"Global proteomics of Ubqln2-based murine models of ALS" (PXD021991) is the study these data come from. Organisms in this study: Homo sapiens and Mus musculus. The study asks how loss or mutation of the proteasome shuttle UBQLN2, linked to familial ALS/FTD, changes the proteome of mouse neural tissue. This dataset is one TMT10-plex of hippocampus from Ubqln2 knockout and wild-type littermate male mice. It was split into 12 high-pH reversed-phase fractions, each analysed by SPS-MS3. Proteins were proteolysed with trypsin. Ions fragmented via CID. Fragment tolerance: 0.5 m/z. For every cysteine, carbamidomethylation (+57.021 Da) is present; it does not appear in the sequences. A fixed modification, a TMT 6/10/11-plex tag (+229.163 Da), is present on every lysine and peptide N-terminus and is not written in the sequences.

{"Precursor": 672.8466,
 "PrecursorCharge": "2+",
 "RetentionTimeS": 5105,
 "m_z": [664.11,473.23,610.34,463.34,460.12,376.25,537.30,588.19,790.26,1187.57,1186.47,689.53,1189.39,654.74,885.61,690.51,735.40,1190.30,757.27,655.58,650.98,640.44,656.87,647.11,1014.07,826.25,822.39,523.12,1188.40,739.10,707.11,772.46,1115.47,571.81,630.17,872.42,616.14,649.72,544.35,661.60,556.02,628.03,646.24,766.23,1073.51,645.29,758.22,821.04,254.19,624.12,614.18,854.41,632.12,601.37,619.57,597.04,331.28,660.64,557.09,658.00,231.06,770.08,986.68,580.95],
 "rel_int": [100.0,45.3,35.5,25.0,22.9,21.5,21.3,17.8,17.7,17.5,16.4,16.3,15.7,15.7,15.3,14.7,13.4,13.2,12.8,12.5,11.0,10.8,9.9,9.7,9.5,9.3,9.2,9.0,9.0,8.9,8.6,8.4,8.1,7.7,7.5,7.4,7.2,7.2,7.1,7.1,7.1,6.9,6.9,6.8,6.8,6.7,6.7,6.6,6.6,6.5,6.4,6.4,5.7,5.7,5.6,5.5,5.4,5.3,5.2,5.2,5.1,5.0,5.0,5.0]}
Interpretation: QDDFM(ox)SK, probability 0.98
Theoretical neutral mass: 1343.6797 Da
Mass error: -0.8 ppm
Share of listed intensity explained: 36%
Interpreted peaks: y1 (376.25); y2 (463.34); b2 (473.23); b3 (588.19); y3 (610.34); p-H2O²⁺ (664.11); b4 (735.40); y4 (757.27); y4 isotope (758.22); y5 (872.42)